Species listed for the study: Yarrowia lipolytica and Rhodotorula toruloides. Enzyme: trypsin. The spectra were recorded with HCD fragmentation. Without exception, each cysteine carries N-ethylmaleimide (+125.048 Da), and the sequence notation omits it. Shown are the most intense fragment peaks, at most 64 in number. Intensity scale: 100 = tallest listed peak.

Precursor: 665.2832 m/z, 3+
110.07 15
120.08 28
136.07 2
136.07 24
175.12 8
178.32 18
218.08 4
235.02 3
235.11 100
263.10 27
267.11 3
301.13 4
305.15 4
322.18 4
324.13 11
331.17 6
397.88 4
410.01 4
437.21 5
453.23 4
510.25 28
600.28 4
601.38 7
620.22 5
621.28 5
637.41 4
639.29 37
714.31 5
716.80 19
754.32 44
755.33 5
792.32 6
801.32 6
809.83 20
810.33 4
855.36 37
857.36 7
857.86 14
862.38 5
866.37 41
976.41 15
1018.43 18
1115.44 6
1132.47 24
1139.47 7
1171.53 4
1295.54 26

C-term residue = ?
Arginine (R)

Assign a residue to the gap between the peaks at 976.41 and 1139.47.
The match is tyrosine (Y): gap 163.06, residue mass 163.06.

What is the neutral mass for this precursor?
The calculation (m/z − 1.00728) × 3 returns 1992.828 Da.

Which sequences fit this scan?
N(deam)FLGEHYNYTDEGMFR
Assignment confidence: almost certain

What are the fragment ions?
110.07 imm. H | 120.08 imm. F | 136.07 imm. Y | 175.12 y1 | 235.11 a2 | 263.10 b2 | 267.11 internal EH | 322.18 y2 | 324.13 internal GEH | 437.21 internal LGEH | 453.23 y3 | 510.25 y4 | 621.28 y5-H2O | 639.29 y5 | 716.80 y11^2 | 754.32 y6 | 801.32 y13-NH3^2 | 809.83 y13^2 | 855.36 y7 | 857.36 y14-H2O^2 | 857.86 y14-NH3^2 | 866.37 y14^2 | 976.41 b8 | 1018.43 y8 | 1115.44 y9-NH3 | 1132.47 y9 | 1139.47 b9 | 1295.54 y10

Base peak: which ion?
For m/z 235.11, the assignment is a2: the first 2 residues (NF), charge 1+, minus CO.

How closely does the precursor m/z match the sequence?
By calculation the m/z is 665.2844, which means an error of -1.7 ppm.